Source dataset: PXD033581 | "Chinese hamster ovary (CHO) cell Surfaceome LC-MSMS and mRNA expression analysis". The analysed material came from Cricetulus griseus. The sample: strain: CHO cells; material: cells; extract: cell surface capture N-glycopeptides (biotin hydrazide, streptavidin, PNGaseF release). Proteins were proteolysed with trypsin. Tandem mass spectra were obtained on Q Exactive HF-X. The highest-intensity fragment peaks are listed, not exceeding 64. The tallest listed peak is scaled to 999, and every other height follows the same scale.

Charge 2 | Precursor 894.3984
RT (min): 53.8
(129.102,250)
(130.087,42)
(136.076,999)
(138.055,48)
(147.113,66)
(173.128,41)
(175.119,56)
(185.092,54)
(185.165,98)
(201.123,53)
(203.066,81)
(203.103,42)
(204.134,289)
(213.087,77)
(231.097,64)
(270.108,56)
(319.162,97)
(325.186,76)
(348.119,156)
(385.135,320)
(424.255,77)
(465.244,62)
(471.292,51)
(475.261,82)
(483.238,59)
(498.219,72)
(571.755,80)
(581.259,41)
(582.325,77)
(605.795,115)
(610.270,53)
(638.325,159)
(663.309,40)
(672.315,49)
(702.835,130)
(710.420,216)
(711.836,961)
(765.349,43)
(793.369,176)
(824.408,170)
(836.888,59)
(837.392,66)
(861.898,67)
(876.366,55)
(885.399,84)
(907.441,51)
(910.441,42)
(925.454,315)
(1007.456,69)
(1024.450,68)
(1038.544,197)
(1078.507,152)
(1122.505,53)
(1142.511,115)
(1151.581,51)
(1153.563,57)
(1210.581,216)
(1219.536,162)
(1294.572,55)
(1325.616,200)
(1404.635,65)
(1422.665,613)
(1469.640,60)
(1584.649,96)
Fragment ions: y1 +K 147.113 | y2 +G 204.134 | y3 +N(+0.98) 319.162 | y4 +R 475.261 | y5 +Y 638.325 | y6 +W 824.408 | y7 +T 925.454 | y8 +I 1038.544 | y9 +N(+0.98) 1153.563 | y10 +G 1210.581 | y10²⁺ 605.795 | y11 +D 1325.616 | y11²⁺ 663.309 | y12 +P 1422.665 | y12²⁺ 711.836 | y13²⁺ +Y 793.369 | y14²⁺ +S 836.888 | b2 +DS 203.066 | b12 1469.640 | b13 +N(+0.98) 1584.649 | y1-H2O 129.102 | y1-NH3 130.087 | y7-H2O 907.441 | y12-H2O²⁺ 702.835 | b3-H2O 348.119 | parent-H2O²⁺ 885.399 | internal PD-CO 185.092 | internal PD 213.087 | internal PDG 270.108 | internal PDGN(+0.98) 385.135 | internal PDGN(+0.98)I 498.219 | imm. Y 136.076 | y14²⁺ isotope 837.392
Likeliest peptide: DSYPDGN(+0.98)ITWYRN(+0.98)GK 0.99
Theoretical neutral mass: 1786.7798 Da; Precursor error: +1.3 ppm; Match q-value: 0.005; Observed mass: 1786.782 Da